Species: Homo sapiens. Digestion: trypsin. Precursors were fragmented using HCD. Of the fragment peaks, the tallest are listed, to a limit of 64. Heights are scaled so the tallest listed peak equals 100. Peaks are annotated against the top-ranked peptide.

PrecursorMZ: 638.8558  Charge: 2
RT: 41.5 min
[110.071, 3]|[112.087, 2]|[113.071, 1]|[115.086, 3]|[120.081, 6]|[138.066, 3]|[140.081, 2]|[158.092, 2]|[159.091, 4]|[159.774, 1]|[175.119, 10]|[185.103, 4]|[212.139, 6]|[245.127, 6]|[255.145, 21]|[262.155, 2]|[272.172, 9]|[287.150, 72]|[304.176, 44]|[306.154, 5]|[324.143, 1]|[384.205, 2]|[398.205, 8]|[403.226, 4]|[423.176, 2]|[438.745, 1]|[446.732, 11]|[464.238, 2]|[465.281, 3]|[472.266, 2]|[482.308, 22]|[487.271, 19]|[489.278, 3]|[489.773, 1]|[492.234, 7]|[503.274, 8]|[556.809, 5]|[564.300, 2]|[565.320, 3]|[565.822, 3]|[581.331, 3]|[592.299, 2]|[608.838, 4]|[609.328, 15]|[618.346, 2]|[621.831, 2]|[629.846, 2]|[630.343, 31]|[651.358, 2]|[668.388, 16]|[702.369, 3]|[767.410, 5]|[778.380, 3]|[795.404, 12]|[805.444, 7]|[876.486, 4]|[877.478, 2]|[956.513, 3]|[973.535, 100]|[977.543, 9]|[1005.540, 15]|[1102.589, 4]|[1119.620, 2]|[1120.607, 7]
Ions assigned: 110.07 = immonium H; 112.09 = immonium R-NH3; 120.08 = immonium F; 158.09 = y1-NH3; 159.09 = immonium W; 175.12 = y1; 255.15 = y2-NH3; 272.17 = y2; 287.15 = b2-NH3; 304.18 = b2; 306.15 = internal PAH; 324.14 = internal HW; 384.21 = b3-NH3; 398.21 = b6(2+); 403.23 = y6(2+); 438.75 = y7(2+); 446.73 = b7(2+); 465.28 = y4-NH3; 472.27 = b4; 482.31 = y4; 487.27 = y8(2+); 492.23 = internal PAHW; 503.27 = b8(2+); 556.81 = y9-NH3(2+); 565.32 = y9(2+); 565.82 = y9(2+) M+1; 581.33 = a5; 592.30 = b5-NH3; 609.33 = b5; 629.85 = precursor-H2O(2+); 630.34 = precursor-NH3(2+); 651.36 = y5-NH3; 668.39 = y5; 702.37 = internal PAHWPL; 767.41 = a6; 778.38 = b6-NH3; 795.40 = b6; 805.44 = y6; 876.49 = y7; 956.51 = y8-NH3; 973.54 = y8; 977.54 = a8; 1005.54 = b8; 1102.59 = b9
Plausible peptides:
1. FRPAHWPLPR (prob. 0.99)
Modifications: none
Molecular formula: C62H89N19O11
Calculated mass: 1275.6989 Da
Precursor error: -1.4 ppm
Intensity explained: 90%
Backbone bonds with an ion: 9 of 9
Protein match: FAD-dependent oxidoreductase domain-containing protein 2 (FOXRED2, Q8IWF2)
Species: Homo sapiens
Precursor neutral mass: 1275.697 Da
Order taken from the database: none